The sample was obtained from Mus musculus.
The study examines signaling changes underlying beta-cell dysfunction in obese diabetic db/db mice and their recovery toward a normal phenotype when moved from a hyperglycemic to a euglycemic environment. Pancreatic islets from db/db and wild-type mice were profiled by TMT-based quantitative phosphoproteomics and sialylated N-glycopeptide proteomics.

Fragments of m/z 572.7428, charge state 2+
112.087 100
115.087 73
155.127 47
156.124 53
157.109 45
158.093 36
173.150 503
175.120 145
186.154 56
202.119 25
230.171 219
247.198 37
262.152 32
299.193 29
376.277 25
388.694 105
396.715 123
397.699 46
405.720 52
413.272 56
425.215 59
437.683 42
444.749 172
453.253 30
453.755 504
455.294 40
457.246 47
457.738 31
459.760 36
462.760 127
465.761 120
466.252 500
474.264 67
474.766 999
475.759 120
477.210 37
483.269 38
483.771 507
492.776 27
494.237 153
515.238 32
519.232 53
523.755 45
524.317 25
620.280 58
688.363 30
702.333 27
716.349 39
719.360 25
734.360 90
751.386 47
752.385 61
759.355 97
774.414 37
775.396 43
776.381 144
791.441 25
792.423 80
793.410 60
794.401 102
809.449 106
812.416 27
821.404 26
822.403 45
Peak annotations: nothing assigned
Candidate peptides: no confident match